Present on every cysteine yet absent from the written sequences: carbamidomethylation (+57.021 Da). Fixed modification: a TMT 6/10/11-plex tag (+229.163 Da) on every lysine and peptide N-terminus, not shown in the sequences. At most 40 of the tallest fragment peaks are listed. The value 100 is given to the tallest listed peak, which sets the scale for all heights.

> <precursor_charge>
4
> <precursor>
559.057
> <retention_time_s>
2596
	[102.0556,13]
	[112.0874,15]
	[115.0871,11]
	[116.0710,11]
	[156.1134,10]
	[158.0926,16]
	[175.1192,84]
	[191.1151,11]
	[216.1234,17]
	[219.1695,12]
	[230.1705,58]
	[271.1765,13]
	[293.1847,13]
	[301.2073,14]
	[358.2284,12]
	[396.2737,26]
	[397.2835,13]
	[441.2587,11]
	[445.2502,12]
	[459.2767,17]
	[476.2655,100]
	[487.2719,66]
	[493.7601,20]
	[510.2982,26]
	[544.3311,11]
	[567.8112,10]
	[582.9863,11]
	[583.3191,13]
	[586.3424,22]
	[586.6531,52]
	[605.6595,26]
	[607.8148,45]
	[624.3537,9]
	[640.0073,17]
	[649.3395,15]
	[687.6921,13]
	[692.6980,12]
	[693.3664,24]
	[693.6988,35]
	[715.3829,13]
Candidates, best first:
- AGEVERDLDKADGMIR [0.99]
Modified residues: only the fixed ones; Monoisotopic mass: 2232.1938 Da; Matched intensity: 73%; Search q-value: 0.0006; Protein: Plectin (Plec, Q9QXS1); Location: 583-598; Species: Mus musculus; Neutral mass: 2232.199 Da
Labelled peaks:
175.1192  y1+
476.2655  y4+
510.2982  y7++
567.8112  y8++
624.3537  y9++
582.9863  y13+++
301.2073  b1+
358.2284  b2+
487.2719  b3+
586.3424  b4+
715.3829  b5+
493.7601  b7++
607.8148  b9++
586.6531  b12+++
605.6595  b13+++
649.3395  b14+++
158.0926  y1-NH3+
271.1765  y2-NH3+
459.2767  a3+
544.3311  int DKA
102.0556  imm. E
112.0874  imm. R-NH3
230.1705  tag ion
583.3191  y13+++ 13C

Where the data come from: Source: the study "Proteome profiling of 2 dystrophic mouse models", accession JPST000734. The sample is from Mus musculus. Experimental condition: strain: C57BL/6 background; material: tibialis anterior muscle; health: mixed: healthy and Duchenne muscular dystrophy models; time: 16 weeks of age; multiplexed genotypes: wild type, mdx, mdx52 (3 mice each); fraction: IEF fraction 44. Proteolysis was carried out with trypsin. The instrument was Q Exactive, and the fragmentation method was HCD.